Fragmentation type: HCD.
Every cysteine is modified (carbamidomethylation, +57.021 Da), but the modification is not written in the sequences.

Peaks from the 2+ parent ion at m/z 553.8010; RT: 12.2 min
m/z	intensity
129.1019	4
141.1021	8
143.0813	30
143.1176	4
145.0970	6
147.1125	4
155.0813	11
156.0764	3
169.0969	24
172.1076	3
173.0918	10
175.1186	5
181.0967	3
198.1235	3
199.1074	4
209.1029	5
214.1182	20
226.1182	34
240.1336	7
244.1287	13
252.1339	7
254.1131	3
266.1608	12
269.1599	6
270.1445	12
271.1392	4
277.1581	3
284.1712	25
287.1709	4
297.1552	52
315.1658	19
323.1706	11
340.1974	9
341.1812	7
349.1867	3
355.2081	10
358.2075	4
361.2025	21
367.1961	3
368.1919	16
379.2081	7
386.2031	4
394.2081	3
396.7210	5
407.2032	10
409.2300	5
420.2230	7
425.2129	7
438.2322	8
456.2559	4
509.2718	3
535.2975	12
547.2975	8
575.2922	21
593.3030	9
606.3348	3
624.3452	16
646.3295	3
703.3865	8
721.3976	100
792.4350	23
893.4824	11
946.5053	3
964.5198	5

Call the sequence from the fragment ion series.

The precursor's neutral mass is 1105.587 Da, given m/z 553.8010 and charge 2+.

The y series goes from the C-terminus, and its starting value is water plus a proton (19.018):
y1 147.1125: +128.0947 = K
y2 284.1712: +137.0587 = H
y3 355.2081: +71.0369 = A
y4 456.2559: +101.0478 = T
y6 624.3452: +168.0893 = possibly A + P
y7 721.3976: +97.0524 = P
y8 792.4350: +71.0374 = A
y9 893.4824: +101.0474 = T
y10 964.5198: +71.0374 = A
From the final y ion to the whole peptide (MH+): 142.07 = a mass that would fit A + A

b ladder, read from the N-terminal end, beginning with a proton (1.007):
b2 143.0813: +142.0740 = a mass that would fit A + A
b3 214.1182: +71.0369 = A
b4 315.1658: +101.0476 = T
b5 386.2031: +71.0373 = A

Combined: [142.0740]ATAP[168.0893]TAHK. These steps give only the mass of each gap.

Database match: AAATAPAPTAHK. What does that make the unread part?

AA weighs 142.074, for the gap of 142.0740.
AP weighs 168.090, for the gap of 168.0893.
The peptide's calculated mass is 1105.588 Da.

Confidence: very high
Annotation:
721.3976	y7
297.1552	b4-H2O
226.1182	int. AAT-H2O
143.0813	b2
284.1712	y2
169.0969	int. AP
792.4350	y8
575.2922	int. PAPTAH
361.2025	y7^2+
214.1182	b3
315.1658	b4
368.1919	b5-H2O
624.3452	y6
244.1287	int. AAT
535.2975	y5-H2O
266.1608	y2-H2O
270.1445	int. TAP
155.0813	int. AT-H2O
893.4824	y9
407.2032	int. PTAH
355.2081	y3
173.0918	int. AT
438.2322	int. PAPTA
703.3865	y7-H2O
141.1021	int. AP-CO
341.1812	int. ATAP
252.1339	int. TAP-H2O
240.1336	int. APA
145.0970	int. AT-CO
964.5198	y10
396.7210	y8^2+
209.1029	int. AH
456.2559	y4
358.2075	a5
129.1019	y1-H2O
287.1709	a4
386.2031	b5
199.1074	int. PT
147.1125	y1
606.3348	y6-H2O
181.0967	int. PT-H2O
509.2718	y11-H2O^2+
946.5053	y10-H2O
367.1961	int. PAPT